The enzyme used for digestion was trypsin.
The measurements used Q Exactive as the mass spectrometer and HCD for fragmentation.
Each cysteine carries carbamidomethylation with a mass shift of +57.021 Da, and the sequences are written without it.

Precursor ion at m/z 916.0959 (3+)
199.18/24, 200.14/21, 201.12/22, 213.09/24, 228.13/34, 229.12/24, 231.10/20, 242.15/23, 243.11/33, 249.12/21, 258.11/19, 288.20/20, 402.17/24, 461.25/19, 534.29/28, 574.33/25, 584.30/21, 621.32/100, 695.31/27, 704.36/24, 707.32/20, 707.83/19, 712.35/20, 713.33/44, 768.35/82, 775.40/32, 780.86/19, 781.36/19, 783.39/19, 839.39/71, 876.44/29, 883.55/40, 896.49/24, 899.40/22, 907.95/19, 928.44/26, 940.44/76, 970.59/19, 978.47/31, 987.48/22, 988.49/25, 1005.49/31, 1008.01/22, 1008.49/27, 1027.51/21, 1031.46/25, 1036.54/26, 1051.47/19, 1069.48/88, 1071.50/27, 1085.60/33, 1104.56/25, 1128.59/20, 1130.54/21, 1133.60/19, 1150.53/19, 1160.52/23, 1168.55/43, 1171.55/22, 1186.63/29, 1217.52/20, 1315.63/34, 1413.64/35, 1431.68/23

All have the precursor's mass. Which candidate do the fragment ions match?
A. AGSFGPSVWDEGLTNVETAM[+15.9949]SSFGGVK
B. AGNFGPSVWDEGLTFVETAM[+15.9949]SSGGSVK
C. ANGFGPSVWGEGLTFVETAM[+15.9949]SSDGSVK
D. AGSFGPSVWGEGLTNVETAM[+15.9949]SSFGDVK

It's B: AGNFGPSVWDEGLTFVETAM[+15.9949]SSGGSVK. Matched b and y ion counts: 0 for A, 13 for B, 2 for C and 0 for D.

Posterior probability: 99%
Interpreted peaks:
621.32 → y7
1069.48 → y11
768.35 → y8
940.44 → y10
839.39 → y9
713.33 → b8-17
1168.55 → y12
1413.64 → b14-18
1315.63 → y13
243.11 → b3
775.40 → y9-64
1005.49 → y11-64
876.44 → y10-64
534.29 → y6
1104.56 → y12-64
1031.46 → b10
704.36 → y8-64
213.09 → int. ET-18
229.12 → int. VE
1431.68 → b14
899.40 → b9-17
201.12 → int. VE-28
249.12 → int. TF
1217.52 → b12
712.35 → b8-18
231.10 → int. ET
1150.53 → y22^2
1051.47 → y11-18